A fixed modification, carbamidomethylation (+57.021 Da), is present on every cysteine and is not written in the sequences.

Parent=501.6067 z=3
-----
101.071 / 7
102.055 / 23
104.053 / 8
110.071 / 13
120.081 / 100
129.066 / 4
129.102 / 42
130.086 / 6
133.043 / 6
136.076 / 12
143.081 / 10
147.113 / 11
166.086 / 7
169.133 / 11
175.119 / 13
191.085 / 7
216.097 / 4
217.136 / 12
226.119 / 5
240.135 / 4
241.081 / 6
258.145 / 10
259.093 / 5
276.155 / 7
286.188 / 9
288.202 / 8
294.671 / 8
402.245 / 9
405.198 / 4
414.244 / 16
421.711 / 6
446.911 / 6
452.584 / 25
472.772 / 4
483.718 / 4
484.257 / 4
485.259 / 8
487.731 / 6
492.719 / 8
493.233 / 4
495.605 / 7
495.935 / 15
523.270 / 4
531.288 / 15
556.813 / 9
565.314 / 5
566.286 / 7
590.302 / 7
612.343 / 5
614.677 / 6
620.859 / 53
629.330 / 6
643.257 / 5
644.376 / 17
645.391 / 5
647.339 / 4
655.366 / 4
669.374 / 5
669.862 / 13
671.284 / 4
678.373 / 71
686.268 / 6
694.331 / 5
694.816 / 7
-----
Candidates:
#1 FN(+0.98)KRSPQLENLR	high, 99%
Modifications: deamidation on N2
Chemical formula: C65H107N21O20
Theoretical neutral mass: 1501.8001 Da
Bond coverage: 8 of 11
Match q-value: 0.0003
Residues the ladder does not order: R4-Q7
What each peak is:
m/z 101.071: imm(Q)
m/z 102.055: imm(E)
m/z 120.081: imm(F)
m/z 175.119: y1
m/z 226.119: PQ internal
m/z 288.202: y2
m/z 402.245: y3
m/z 414.244: y10+++
m/z 421.711: b7-NH3++
m/z 452.584: y11+++
m/z 495.605: precursor-H2O+++
m/z 495.935: precursor-NH3+++
m/z 531.288: y4
m/z 556.813: y9++
m/z 612.343: y10-NH3++
m/z 620.859: y10++
m/z 644.376: y5
m/z 669.374: y11-H2O++
m/z 669.862: y11-NH3++
m/z 678.373: y11++

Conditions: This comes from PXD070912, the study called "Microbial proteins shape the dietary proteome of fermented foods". Sample conditions: material: tempeh; extract: SDS lysate, S-Trap tryptic peptides. The proteins had been digested by trypsin. Acquired on Orbitrap Exploris 480 with HCD.